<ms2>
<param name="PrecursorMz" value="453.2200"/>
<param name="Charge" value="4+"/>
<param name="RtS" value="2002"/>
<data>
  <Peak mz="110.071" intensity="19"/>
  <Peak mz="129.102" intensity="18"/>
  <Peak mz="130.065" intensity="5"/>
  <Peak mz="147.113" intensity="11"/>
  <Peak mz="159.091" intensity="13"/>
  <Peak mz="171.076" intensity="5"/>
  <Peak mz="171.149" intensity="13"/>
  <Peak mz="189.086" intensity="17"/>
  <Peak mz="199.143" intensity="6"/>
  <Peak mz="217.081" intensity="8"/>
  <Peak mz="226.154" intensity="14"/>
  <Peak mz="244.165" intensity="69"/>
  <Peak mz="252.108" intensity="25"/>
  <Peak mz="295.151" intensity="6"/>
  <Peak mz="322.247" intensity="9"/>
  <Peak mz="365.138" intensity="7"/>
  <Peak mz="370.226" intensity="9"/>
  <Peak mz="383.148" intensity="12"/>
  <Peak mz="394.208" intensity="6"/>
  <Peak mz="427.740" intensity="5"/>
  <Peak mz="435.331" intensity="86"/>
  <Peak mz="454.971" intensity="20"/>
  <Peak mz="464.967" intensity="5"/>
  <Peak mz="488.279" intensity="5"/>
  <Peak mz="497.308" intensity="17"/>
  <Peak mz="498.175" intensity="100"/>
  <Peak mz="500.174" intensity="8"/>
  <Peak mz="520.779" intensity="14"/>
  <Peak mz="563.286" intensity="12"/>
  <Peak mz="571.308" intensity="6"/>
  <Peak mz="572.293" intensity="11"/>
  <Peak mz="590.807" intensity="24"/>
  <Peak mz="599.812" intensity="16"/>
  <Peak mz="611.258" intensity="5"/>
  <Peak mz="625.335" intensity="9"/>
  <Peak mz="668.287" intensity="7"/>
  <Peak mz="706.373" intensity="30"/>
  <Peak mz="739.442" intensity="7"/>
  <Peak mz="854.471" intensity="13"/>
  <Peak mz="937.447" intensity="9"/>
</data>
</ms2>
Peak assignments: {"y1 +K": 147.113, "y2 +P": 244.165, "y5 +GPV": 497.308, "y7 +NK": 739.442, "y7++": 370.226, "y8 +D": 854.471, "y8++": 427.740, "y9++ +W": 520.779, "y10++ +T": 571.308, "y11++ +G": 599.812, "b2 +HN": 252.108, "b3 +M": 383.148, "b4 +D": 498.175, "b5 +I": 611.258, "b6 +G": 668.287, "y1-H2O": 129.102, "y2-H2O": 226.154, "y11-H2O++": 590.807, "b3-H2O": 365.138, "H immonium": 110.071, "W immonium": 159.091}
Proposed peptides:
1. HNMDIGTWDNKGPVPK selected as M+1 (confidence 0.90)
Modified residues: none; Molecular formula: C79H121N23O24S; Monoisotopic mass: 1807.8676 Da; Source protein: YTH domain-containing family protein 1 (YTHDF1, Q9BYJ9); Protein positions: 267-282; Species: Homo sapiens

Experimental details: The analysed material came from Homo sapiens. The protease used was trypsin. MS2 fragmentation method: HCD.